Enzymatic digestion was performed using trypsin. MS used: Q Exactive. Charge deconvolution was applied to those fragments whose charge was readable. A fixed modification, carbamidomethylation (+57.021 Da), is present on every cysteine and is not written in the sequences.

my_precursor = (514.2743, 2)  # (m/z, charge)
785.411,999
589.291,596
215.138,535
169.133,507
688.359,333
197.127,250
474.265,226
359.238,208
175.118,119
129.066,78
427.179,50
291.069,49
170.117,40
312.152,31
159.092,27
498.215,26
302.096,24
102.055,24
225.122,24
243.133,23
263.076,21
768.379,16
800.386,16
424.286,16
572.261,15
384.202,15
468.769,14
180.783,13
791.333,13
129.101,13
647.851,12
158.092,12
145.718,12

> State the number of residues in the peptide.
Number of residues: 9.

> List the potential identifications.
{"EIPVDDALR": "99%"}

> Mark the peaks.
a1 102.055
y1-NH3 158.092
int. PV-CO 169.133
y1 175.118
int. PV 197.127
a2 215.138
b2-H2O 225.122
b2 243.133
int. DDA 302.096
int. PVD 312.152
y3 359.238
y7-H2O 2+ 384.202
int. PVDD 427.179
y4 474.265
int. PVDDA 498.215
y5-NH3 572.261
y5 589.291
y6 688.359
y7-NH3 768.379
y7 785.411

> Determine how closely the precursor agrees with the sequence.
m/z calculated: 514.2746. Resulting error: -0.5 ppm.

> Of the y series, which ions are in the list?
y1, y3, y4, y5, y6 and y7.

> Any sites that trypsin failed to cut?
Missed sites: 0.

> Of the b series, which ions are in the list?
b2.